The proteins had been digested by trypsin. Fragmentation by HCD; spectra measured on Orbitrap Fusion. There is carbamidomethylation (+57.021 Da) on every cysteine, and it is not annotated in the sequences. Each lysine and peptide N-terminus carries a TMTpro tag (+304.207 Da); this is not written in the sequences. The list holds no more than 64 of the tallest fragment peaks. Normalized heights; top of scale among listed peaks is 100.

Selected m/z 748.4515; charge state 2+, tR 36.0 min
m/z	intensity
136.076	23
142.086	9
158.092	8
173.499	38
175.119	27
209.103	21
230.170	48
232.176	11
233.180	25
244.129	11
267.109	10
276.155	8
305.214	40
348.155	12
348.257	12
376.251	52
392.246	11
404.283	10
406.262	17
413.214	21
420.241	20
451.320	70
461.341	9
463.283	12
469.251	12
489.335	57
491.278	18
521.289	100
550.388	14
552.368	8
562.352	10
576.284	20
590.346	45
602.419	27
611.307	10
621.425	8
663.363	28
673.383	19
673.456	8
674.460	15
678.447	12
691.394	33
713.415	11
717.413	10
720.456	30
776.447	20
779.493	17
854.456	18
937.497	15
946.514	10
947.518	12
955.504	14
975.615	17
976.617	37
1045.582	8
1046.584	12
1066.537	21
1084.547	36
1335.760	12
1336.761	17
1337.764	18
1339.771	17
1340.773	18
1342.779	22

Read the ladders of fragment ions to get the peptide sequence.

The precursor, m/z 748.4515 with charge state 2+, has neutral mass 1494.888 Da.

y-ion series, C-terminus onward, starting at 19.018 (water plus a proton):
y1 451.320: +432.302 = K(+304.21)
y2 550.388: +99.068 = V
y3 621.425: +71.037 = A
y4 678.447: +57.022 = G
y5 779.493: +101.046 = T
y7 975.615: +196.122 = a gap that could be P + V
Beyond the last y ion, up to the whole peptide (MH+): 520.28 = a gap that could be D + T, or E + S, after taking off the terminal +304.21

b series | from N-terminus | start H+ (1.007):
b1 406.262: +405.255 = T with the terminal +304.21
b2 521.289: +115.027 = D
b4 717.413: +196.124 = a gap that could be P + V
b(n) 946.514: +229.101 = a gap that could be Q + T
b(n) 1045.582: +99.068 = V
End of the b ladder to MH+ - H2O: 432.30 = K(+304.21)

These singly charged ions give only part of the sequence: TD[196.124]TGAVK.

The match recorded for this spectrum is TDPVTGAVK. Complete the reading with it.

- PV: calculated 196.121, observed 196.124
Whole peptide: calculated 1494.890 Da, measured 1494.888.

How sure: 99%
Peak assignments:
tag ion	305.214
b1	406.262
y1	451.320
b2	521.289
y2	550.388
a3	590.346
y3	621.425
y4	678.447
b4	717.413
y5	779.493
b7	946.514
b7 isotope	947.518
y7	975.615
b8	1045.582